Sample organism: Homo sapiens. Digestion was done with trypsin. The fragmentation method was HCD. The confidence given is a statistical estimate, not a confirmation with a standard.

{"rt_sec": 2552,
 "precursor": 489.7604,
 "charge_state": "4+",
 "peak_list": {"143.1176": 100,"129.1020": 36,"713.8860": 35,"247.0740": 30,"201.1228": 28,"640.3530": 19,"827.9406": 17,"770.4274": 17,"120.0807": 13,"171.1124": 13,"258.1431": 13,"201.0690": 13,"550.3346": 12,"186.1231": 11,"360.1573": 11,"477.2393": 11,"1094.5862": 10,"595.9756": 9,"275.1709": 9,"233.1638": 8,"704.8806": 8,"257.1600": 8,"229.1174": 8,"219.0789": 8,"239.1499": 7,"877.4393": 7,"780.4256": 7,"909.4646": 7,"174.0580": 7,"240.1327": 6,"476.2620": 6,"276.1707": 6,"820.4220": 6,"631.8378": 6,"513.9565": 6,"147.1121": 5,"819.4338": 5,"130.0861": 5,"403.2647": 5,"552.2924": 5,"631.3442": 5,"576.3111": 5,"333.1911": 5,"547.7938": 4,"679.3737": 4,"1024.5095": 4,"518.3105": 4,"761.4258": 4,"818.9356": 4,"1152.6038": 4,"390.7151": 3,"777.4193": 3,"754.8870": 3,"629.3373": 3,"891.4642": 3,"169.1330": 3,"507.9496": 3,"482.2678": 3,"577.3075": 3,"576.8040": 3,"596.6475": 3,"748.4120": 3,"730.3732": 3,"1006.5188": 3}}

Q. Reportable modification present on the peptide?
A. No, none to report.

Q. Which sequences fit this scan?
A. GLMDIFGKGKETEFKQK (0.99)

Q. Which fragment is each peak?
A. y1 +K 147.1121, y2 +Q 275.1709, y3 +K 403.2647, y4 +F 550.3346, y5 +E 679.3737, y6 +T 780.4256, y6^2+ 390.7151, y7 +E 909.4646, y9 +GK 1094.5862, y9^2+ 547.7938, y11^2+ +GK 640.3530, y12^2+ +F 713.8860, y12^3+ 476.2620, y13^2+ +I 770.4274, y13^3+ 513.9565, y14^2+ +D 827.9406, y14^3+ 552.2924, y15^3+ +M 595.9756, b2 +GL 171.1124, y1-H2O 129.1020, y1-NH3 130.0861, y2-H2O 257.1600, y2-NH3 258.1431, y11-H2O^2+ 631.3442, y11-NH3^2+ 631.8378, y12-H2O^2+ 704.8806, y13-H2O^2+ 761.4258, y14-H2O^2+ 818.9356, y14-NH3^2+ 819.4338, a2 143.1176, GK internal 186.1231, DI-CO internal 201.1228, MD-CO internal 219.0789, DI internal 229.1174, MD internal 247.0740, FK internal 276.1707, FGK internal 333.1911, LMD internal 360.1573, imm F 120.0807

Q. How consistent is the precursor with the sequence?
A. The deviation from the calculated m/z of 489.7619 is -3.1 ppm.

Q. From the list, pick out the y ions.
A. y1, y2, y3, y4, y5, y6, y7, y9, y11, y12, y13, y14 and y15.